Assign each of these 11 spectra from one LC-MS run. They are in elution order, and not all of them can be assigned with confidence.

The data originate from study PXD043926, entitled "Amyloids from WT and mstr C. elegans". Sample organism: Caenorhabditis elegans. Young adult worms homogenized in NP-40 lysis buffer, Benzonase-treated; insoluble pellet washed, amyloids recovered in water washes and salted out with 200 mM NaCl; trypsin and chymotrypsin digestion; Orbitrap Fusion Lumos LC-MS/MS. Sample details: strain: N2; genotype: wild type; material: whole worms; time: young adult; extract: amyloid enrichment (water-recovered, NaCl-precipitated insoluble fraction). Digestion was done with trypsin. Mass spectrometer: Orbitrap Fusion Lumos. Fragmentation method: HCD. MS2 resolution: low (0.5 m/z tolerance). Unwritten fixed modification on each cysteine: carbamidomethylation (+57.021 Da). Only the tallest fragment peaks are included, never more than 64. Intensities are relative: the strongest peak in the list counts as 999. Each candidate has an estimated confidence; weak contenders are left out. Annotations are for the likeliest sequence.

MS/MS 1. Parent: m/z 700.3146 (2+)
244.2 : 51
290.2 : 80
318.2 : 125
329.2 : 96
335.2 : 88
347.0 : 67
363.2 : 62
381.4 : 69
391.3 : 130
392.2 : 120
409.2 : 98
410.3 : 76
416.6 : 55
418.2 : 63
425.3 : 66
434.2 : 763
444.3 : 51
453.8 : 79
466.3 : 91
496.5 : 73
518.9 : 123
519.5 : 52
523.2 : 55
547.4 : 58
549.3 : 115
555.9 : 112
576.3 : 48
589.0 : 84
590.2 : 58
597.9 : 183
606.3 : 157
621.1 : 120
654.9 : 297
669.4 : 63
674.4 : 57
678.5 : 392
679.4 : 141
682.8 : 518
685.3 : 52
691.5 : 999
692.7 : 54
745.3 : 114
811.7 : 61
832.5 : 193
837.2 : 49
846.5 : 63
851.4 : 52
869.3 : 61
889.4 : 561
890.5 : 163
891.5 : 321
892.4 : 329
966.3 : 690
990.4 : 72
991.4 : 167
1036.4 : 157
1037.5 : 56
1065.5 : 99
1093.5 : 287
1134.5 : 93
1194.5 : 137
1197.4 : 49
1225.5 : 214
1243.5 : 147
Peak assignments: 335.2 is y2 | 434.2 is y3 | 549.3 is y4 | 425.3 is y7²⁺ | 453.8 is y8²⁺ | 555.9 is y10²⁺ | 606.3 is y11²⁺ | 290.2 is b3 | 347.0 is b4 | 851.4 is b9 | 966.3 is b10 | 1065.5 is b11 | 1225.5 is b12 | 318.2 is y2-NH3 | 745.3 is y6-NH3 | 889.4 is y8-NH3 | 1093.5 is y10-NH3 | 1194.5 is y11-NH3 | 329.2 is b4-H2O | 466.3 is a5 | 523.2 is a6 | 1197.4 is a12 | 691.5 is precursor-H2O²⁺ | 890.5 is y8-NH3 iso1
Hits:
#1 GMTGFGSGRDVCR: very high
Molecular formula: C55H90N20O19S2 | Share of listed intensity explained: 52% | Protein: Protein unc-87 (unc-87, P37806)

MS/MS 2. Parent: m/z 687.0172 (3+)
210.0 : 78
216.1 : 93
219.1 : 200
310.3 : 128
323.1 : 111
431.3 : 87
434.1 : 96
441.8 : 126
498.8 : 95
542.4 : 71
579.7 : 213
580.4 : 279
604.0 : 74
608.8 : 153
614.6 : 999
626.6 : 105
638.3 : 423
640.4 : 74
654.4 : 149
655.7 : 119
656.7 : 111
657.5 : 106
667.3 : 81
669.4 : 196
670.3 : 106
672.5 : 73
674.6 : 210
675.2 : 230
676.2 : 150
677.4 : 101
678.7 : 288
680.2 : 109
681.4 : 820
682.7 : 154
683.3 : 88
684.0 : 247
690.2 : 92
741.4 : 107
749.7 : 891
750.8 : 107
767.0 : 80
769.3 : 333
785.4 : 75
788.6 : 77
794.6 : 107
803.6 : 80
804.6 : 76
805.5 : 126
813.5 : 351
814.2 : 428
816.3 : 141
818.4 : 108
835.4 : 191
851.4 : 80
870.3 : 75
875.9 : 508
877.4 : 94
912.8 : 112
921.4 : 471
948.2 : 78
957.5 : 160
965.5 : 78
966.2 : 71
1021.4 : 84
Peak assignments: 638.3 is y5 | 794.6 is y6 | 749.7 is y14²⁺ | 813.5 is y15²⁺ | 877.4 is y16²⁺ | 921.4 is y17²⁺ | 614.6 is y17³⁺ | 219.1 is b2 | 434.1 is b4 | 769.3 is b15²⁺ | 818.4 is b16²⁺ | 875.9 is b17²⁺ | 816.3 is b8-H2O | 310.3 is y2 or b6²⁺ | 1021.4 is y9 or b10-NH3 | 681.4 is precursor-H2O³⁺
Hits:
#1 FASQKGQSGFGAVRDVNYK: very high
Molecular formula: C91H139N27O28 | Share of listed intensity explained: 48% | Protein: Calponin-like protein OV9M (clik-1, Q23050)

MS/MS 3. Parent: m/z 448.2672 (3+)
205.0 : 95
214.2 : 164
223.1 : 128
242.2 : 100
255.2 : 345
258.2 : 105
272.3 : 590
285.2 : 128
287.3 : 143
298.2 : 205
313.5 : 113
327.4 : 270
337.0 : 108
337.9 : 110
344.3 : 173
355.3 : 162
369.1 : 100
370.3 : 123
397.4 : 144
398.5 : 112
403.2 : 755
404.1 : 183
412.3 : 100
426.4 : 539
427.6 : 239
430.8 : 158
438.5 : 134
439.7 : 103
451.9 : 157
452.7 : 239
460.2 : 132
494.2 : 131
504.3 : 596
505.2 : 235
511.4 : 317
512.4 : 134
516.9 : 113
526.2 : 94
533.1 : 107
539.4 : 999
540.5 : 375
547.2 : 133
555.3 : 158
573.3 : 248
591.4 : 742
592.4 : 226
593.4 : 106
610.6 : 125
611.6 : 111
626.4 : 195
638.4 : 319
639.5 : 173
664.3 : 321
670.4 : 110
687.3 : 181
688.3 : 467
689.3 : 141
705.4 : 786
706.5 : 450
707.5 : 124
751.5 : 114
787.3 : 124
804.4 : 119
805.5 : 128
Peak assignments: 272.3 is y2 | 403.2 is y3 | 504.3 is y4 | 591.4 is y5 | 705.4 is y6 | 804.4 is y7 | 242.2 is b2 | 355.3 is b3 | 426.4 is b4 | 539.4 is b5 | 638.4 is b6 | 573.3 is y5-H2O | 404.1 is y3 iso1 | 505.2 is y4 iso1 | 540.5 is b5 iso1 | 592.4 is y5 iso1 | 639.5 is b6 iso1 | 706.5 is y6 iso1
Hits:
#1 KIIALVNSTMPR: very high
Molecular formula: C59H107N17O16S | Share of listed intensity explained: 51% | Protein: Acetyl-CoA hydrolase (CELE_ZK1320.9, Q09657)

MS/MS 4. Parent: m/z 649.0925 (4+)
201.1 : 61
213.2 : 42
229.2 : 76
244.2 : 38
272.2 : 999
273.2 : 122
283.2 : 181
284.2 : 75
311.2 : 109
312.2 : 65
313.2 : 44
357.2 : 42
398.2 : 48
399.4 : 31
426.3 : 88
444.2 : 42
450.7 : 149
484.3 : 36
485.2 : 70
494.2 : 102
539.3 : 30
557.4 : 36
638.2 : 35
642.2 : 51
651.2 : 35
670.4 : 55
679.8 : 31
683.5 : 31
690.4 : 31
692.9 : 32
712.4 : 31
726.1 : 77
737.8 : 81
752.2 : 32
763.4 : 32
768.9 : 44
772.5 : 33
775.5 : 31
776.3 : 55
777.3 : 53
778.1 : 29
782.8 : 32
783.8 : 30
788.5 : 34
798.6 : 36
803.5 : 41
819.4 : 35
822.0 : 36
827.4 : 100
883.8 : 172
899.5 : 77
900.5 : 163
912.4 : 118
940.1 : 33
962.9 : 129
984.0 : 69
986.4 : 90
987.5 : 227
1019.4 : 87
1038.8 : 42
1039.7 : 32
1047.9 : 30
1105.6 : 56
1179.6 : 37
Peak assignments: 272.2 is y2 | 484.3 is y4 | 726.1 is y13²⁺ | 775.5 is y14²⁺ | 883.8 is y16²⁺ | 912.4 is y17²⁺ | 1019.4 is y19²⁺ | 827.4 is y23³⁺ | 229.2 is b2 | 357.2 is b3 | 444.2 is b4 | 557.4 is b5 | 426.3 is b4-H2O | 539.3 is b5-H2O | 201.1 is a2 | 962.9 is y18²⁺ or b18²⁺
Hits:
#1 IDQSILTGESVSVIKHTDSVPDPR: very high
Molecular formula: C111H185N31O40 | Share of listed intensity explained: 43% | Protein: Calcium-transporting ATPase (sca-1, G5EEK8)

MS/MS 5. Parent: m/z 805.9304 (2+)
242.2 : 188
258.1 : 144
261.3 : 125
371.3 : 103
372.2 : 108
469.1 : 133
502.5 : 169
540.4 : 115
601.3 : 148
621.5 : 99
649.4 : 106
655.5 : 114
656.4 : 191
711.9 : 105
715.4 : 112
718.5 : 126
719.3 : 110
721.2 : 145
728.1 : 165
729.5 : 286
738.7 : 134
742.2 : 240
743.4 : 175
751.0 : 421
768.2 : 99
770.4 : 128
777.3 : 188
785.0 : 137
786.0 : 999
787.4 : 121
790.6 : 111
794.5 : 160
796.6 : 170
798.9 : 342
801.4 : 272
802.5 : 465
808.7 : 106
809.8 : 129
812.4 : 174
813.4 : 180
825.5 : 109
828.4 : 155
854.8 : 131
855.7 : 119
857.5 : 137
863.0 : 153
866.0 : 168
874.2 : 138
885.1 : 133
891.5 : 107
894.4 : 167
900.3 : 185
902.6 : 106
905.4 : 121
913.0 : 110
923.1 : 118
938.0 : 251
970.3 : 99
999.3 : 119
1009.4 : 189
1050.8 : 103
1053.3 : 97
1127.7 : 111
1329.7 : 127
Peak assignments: none
Hits: unknown

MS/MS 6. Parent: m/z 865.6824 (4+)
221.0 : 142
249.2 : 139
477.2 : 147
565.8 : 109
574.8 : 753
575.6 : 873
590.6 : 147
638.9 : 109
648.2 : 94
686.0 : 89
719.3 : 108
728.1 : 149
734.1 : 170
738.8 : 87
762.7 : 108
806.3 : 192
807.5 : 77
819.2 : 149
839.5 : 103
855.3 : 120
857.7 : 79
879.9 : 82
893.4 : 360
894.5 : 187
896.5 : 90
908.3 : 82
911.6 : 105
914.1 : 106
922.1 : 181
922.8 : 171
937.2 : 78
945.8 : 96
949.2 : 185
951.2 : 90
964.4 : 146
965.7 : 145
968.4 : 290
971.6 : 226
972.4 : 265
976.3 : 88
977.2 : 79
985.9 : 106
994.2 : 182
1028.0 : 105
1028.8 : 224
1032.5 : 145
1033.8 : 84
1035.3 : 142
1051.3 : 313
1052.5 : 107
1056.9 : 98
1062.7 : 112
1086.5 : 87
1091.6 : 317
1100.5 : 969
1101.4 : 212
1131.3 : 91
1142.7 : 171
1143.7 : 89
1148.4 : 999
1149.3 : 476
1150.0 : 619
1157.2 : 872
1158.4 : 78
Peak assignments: 477.2 is y4 | 719.3 is y6 | 806.3 is y7 | 893.4 is y8 | 964.4 is y9 | 1051.3 is y10 | 1148.4 is y11 | 574.8 is y11²⁺ | 249.2 is b2 | 819.2 is b7 | 922.1 is b15²⁺ | 971.6 is b16²⁺ | 1028.0 is b17²⁺ | 1131.3 is y11-NH3 | 857.7 is y17-NH3²⁺ | 221.0 is a2 | 807.5 is y7 iso1 | 1052.5 is y10 iso1 | 1149.3 is y11 iso1
Hits:
#1 TFEPKTDYHYKFDGLVLSGLPSASSELSQSR: very high
Molecular formula: C155H235N39O51 | Share of listed intensity explained: 35% | Protein: Vitellogenin-2 (vit-2, P05690)

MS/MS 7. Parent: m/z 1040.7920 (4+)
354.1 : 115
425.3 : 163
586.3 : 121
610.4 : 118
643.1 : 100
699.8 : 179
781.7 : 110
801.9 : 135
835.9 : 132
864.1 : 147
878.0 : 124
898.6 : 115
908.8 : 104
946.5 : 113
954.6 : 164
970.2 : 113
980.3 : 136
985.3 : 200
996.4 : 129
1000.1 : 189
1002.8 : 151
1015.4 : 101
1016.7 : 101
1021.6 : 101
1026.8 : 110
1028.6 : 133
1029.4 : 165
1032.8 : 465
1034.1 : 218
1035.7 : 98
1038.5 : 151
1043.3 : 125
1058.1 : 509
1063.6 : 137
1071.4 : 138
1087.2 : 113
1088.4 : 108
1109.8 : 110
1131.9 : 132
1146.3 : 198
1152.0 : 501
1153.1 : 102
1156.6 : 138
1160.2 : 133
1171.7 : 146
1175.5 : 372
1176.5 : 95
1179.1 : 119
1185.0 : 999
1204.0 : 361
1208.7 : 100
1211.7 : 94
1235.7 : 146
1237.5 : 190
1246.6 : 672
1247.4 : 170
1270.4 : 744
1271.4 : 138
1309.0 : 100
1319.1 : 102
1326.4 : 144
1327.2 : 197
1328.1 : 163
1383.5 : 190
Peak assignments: none
Hits: no peptide assigned

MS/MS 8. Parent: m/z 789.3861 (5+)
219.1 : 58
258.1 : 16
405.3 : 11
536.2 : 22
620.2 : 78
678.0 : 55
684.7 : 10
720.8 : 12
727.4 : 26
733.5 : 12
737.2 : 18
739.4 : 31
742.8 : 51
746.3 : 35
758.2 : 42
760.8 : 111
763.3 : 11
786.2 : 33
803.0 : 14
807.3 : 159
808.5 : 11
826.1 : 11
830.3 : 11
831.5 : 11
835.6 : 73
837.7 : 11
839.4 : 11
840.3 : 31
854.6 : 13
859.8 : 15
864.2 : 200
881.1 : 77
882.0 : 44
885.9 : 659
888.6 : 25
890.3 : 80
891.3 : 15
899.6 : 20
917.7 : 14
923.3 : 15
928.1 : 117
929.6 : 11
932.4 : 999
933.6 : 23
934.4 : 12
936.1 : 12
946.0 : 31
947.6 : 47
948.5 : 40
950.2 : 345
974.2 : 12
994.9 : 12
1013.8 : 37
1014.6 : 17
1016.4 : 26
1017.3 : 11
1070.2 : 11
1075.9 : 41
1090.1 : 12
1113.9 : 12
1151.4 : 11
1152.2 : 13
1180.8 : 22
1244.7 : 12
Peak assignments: 947.6 is y16²⁺ | 807.3 is y20³⁺ | 1013.8 is y26³⁺ | 1075.9 is y27³⁺ | 219.1 is b2 | 727.4 is y6-H2O
Hits:
#1 FAWSNLWGGREYGLQFHDTYFEPAPEVTEALRR: very high
Molecular formula: C183H256N48O51 | Share of listed intensity explained: 9% | Protein: Cytochrome b-c1 complex subunit 7 (CELE_T02H6.11, Q9N5E4)

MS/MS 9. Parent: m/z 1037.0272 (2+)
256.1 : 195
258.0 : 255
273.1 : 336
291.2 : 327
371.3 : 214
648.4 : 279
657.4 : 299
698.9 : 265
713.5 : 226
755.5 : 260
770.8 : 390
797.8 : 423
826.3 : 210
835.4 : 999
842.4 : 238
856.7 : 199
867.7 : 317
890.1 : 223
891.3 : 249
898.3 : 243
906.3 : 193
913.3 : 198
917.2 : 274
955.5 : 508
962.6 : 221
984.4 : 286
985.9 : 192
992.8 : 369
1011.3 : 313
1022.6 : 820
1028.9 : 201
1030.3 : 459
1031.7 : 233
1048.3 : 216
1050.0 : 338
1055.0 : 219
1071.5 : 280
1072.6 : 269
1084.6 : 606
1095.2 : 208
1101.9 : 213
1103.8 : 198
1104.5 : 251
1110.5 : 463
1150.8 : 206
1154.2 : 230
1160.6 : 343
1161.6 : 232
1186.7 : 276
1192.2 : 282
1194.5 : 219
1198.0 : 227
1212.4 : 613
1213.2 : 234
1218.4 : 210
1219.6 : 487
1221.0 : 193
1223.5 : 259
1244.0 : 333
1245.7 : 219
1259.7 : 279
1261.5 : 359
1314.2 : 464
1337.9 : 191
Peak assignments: 291.2 is y3 | 256.1 is b2 | 713.5 is b6 | 842.4 is b7 | 955.5 is b8 | 1084.6 is b9 | 1212.4 is b10 | 657.4 is b11²⁺ | 835.4 is b14²⁺ | 1194.5 is b10-H2O | 1213.2 is b10 iso1
Hits:
#1 VRNLTEEIEQTVQEIQGS: very high
Molecular formula: C86H145N25O34 | Share of listed intensity explained: 23% | Protein: Tropomyosin isoforms c/e (lev-11, Q27249)

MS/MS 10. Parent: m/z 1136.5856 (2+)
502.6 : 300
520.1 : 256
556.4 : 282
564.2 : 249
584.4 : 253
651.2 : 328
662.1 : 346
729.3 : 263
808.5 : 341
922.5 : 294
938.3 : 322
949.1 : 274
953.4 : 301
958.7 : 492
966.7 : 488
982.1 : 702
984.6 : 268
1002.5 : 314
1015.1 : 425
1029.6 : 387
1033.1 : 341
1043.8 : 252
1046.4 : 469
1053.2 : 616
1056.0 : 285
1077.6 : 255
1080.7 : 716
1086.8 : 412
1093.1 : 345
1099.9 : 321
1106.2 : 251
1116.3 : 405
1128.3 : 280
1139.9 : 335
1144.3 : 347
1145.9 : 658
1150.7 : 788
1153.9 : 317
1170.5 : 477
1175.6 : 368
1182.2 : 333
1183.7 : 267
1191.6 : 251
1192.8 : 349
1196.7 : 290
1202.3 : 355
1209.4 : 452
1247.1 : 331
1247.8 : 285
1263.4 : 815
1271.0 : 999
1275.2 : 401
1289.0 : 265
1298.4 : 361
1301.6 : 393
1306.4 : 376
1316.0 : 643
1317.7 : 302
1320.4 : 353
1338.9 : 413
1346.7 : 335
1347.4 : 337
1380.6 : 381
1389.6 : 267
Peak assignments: none
Hits: unassigned

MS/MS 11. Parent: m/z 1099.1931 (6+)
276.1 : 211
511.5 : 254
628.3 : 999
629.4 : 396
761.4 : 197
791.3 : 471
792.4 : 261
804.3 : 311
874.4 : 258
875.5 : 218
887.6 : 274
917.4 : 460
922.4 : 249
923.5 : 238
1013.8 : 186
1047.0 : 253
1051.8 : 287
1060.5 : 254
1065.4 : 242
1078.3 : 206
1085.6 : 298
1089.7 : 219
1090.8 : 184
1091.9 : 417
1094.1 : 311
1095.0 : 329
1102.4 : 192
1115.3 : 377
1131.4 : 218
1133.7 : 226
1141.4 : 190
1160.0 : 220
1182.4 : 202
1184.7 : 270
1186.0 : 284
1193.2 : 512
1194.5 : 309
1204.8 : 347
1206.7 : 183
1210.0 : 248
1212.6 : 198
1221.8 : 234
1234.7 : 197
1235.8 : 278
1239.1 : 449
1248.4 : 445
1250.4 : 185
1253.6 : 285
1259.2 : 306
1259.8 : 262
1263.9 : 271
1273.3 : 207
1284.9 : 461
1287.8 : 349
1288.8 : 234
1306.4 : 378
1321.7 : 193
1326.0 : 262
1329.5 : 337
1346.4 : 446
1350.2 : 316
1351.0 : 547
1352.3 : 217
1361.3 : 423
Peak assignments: none
Hits: unidentified